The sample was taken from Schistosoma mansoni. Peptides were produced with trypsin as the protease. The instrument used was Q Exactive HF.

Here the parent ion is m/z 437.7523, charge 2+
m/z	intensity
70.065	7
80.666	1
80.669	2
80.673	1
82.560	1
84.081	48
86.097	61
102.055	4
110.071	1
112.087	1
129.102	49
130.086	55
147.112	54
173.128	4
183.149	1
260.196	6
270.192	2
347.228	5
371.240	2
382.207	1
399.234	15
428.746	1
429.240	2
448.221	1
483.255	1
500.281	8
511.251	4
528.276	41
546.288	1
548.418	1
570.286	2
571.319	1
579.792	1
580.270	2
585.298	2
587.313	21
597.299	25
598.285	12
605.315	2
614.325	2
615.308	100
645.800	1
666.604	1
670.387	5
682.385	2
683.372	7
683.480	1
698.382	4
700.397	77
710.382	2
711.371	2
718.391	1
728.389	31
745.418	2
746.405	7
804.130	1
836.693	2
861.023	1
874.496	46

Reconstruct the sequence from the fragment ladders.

The precursor at m/z 437.7523, charge 2+, has a neutral mass of 873.490 Da.

For the y series, read from the C-terminus and start from water plus a proton (19.018):
y1 147.112: +128.094 = K
y2 260.196: +113.084 = L/I
y3 347.228: +87.032 = S
y5 605.315: +258.087 = tentatively E + E
y6 718.391: +113.076 = L/I
Last y ion to MH+: 156.11 = R

The b ladder begins at 1.007 (a proton) and is read from the N-terminus:
b2 270.192: +269.185 = possibly L/I + R
b3 399.234: +129.042 = E
b4 528.276: +129.042 = E
b5 615.308: +87.032 = S
b6 728.389: +113.081 = L/I
What remains between the final b ion and the whole peptide (MH+, less water)? 128.10 = K

Result: RLEESLK, 873.492 Da (calculated). Note that the steps do not separate L from I.

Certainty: 99%
Fragment matches:
84.081,immonium K-NH3
86.097,immonium L/I
102.055,immonium E
112.087,immonium R-NH3
129.102,y1-H2O
130.086,y1-NH3
147.112,y1
260.196,y2
270.192,b2
347.228,y3
371.240,a3
382.207,b3-NH3
399.234,b3
428.746,p-H2O²⁺
429.240,p-NH3²⁺
500.281,a4
511.251,b4-NH3
528.276,b4
587.313,a5
597.299,b5-H2O
598.285,b5-NH3
605.315,y5
615.308,b5
700.397,a6
710.382,b6-H2O
711.371,b6-NH3
718.391,y6
728.389,b6
874.496,p